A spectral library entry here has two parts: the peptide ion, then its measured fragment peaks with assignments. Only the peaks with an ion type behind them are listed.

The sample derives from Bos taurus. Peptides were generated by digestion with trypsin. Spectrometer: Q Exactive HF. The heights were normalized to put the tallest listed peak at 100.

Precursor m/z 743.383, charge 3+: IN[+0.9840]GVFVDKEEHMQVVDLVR
922.471 100 "y15++"
1058.029 59 "y18++"
387.271 47 "y3"
799.902 47 "y13++ iso1"
272.124 46 "internal N[+0.9840]GV"
959.530 45 "y8"
848.939 45 "y14++"
799.402 44 "y13++"
705.690 43 "y18+++"
828.493 42 "y7"
175.118 36 "y1"
700.445 34 "y6"
1000.515 29 "y17++"
601.368 29 "y5"
357.215 28 "a4"
1096.590 23 "y9"
244.129 21 "internal DK"
419.191 16 "internal N[+0.9840]GVF"
1225.649 16 "y10"
737.714 16 "p-NH3+++"
502.298 16 "y4"
286.141 15 "b3"
667.345 14 "y17+++"
229.119 14 "b2"
548.797 12 "y9++"
1354.668 12 "y11"
1049.515 12 "y18-NH3++"
811.469 11 "y7-NH3"
921.441 10 "b16++"
201.123 9 "a2"
385.207 8 "b4"
913.957 8 "y15-NH3++"
700.826 8 "b12++"
972.008 8 "y16++"
Confidence in the match: firm, 99%